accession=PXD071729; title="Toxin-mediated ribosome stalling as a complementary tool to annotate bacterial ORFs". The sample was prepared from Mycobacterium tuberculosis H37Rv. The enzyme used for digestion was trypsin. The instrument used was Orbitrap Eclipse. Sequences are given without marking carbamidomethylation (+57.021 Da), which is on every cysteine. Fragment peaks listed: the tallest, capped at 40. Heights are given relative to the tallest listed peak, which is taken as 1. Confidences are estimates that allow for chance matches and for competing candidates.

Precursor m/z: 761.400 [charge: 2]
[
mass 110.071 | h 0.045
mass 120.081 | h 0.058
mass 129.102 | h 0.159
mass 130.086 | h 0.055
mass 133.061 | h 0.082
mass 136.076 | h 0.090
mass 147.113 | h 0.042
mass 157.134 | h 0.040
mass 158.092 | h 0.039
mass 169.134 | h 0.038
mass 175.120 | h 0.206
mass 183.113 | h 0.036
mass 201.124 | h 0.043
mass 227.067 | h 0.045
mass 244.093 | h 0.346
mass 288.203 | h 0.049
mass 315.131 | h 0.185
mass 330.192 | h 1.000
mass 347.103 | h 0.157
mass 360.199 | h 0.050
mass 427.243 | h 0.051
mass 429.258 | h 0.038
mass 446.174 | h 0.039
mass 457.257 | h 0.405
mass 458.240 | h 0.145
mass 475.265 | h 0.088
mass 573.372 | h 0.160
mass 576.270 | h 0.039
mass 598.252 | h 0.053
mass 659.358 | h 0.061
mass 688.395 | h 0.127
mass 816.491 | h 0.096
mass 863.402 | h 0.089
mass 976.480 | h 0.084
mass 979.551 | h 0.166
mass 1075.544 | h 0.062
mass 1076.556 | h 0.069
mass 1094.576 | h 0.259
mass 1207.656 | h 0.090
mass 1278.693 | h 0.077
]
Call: DQAIDYKDTALLR [high, 99%]
Formula: C66H108N18O23
Theoretical neutral mass: 1520.7835 Da
Intensity explained: 40%
Protein match: Small ribosomal subunit protein bS18A (rpsR1, P9WH49)
Species: Mycobacterium tuberculosis
Precursor neutral mass: 1520.785 Da
Order not fixed by the main ion series: D1-Q2, T9-L11
Peak labels: 175.120: y1 +R, 288.203: y2 +L, 573.372: y5 +TAL, 688.395: y6 +D, 816.491: y7 +K, 979.551: y8 +Y, 1094.576: y9 +D, 1207.656: y10 +I, 1278.693: y11 +A, 244.093: b2 +DQ, 315.131: b3 +A, 158.092: y1-NH3, 1076.556: y9-H2O, 227.067: b2-NH3, 136.076: immonium Y